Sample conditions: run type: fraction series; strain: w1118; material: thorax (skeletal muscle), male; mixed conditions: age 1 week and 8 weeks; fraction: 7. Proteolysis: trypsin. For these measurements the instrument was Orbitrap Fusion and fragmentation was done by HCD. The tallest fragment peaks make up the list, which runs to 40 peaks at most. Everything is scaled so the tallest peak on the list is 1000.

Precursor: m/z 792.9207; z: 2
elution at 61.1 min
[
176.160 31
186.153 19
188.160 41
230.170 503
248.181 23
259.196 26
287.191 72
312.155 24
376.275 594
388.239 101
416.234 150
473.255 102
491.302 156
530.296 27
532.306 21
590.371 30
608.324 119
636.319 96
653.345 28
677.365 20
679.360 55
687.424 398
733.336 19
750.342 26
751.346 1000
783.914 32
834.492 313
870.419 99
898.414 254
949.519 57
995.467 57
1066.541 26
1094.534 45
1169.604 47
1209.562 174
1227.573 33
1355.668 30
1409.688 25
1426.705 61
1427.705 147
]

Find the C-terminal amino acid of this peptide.
That is lysine (K).

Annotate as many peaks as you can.
y1 +K[+229.1629]	376.275
y2 +D	491.302
y3 +V	590.371
y4 +P	687.424
y5 +F	834.492
y6 +D	949.519
y8 +GY	1169.604
b1 +[+229.1629]-G	287.191
b2 +E	416.234
b3 +G	473.255
b4 +Y	636.319
b5 +D	751.346
b6 +F	898.414
b7 +P	995.467
b8 +V	1094.534
b9 +D	1209.562
b5-H2O	733.336
a1	259.196
a2	388.239
a4	608.324
a6	870.419
a8	1066.541
precursor-H2O 2+	783.914
internal PVD	312.155
whole tag	230.170

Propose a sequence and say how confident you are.
[+229.1629]-GEGYDFPVDK[+229.1629], 99%

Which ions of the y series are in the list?
y1, y2, y3, y4, y5, y6 and y8.